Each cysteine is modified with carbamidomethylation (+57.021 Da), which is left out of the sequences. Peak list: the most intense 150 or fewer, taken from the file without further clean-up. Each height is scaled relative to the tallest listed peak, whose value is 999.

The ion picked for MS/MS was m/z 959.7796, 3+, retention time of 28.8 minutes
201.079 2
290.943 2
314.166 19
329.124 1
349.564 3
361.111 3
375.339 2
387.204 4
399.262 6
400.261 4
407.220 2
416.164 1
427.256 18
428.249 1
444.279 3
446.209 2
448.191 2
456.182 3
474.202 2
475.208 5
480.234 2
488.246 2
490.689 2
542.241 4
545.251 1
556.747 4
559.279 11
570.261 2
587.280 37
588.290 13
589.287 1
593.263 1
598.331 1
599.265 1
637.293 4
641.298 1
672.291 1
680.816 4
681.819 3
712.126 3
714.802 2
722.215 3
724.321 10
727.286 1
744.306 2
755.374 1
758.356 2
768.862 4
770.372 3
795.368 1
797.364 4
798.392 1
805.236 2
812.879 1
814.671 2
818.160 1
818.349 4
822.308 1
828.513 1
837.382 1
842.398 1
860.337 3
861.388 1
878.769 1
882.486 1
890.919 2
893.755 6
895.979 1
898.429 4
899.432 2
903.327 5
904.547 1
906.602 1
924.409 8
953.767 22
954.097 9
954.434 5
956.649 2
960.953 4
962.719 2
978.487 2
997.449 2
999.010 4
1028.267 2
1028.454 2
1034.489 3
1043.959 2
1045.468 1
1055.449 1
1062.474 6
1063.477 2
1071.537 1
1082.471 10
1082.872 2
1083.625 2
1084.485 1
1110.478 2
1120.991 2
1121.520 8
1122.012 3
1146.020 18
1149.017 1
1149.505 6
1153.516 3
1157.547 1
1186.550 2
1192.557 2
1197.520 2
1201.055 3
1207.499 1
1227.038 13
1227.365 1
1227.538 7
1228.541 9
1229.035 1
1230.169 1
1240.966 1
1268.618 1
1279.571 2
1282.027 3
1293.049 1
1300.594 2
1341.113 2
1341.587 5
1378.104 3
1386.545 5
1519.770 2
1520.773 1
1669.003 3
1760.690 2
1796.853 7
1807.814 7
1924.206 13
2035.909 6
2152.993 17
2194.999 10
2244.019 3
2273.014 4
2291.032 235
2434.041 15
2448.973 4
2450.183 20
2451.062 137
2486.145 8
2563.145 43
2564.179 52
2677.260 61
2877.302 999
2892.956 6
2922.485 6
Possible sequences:
1) AEIICPASDISEHISTAGTEASGTSNMK | 0.60
Ions assigned:
637.29 y6
724.32 y7
795.37 y8
924.41 y9
1082.47 y11
1153.52 y12
1341.59 y14
1807.81 y18
2035.91 y20
2291.03 y23
1146.02 y23²⁺
2451.06 y24
2677.26 y26
314.17 b3
427.26 b4
587.28 b5
755.37 b7
842.40 b8
1157.55 b11
768.86 b14²⁺
898.43 b17²⁺
2486.15 b25
1300.59 b26²⁺
2273.01 y23-H2O
2434.04 y24-NH3
953.77 prec-H2O³⁺
2877.30 prec
329.12 int CPA
387.20 int IIC
954.10 prec-H2O³⁺ isotope
954.43 prec-H2O³⁺ 2nd isotope

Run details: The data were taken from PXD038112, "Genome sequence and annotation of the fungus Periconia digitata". Species of origin: Periconia digitata. Sample conditions: strain: Y3 (CNCM I-4278); material: mycelium. The protein sample was treated with trypsin for digestion. These spectra were measured on timsTOF Pro.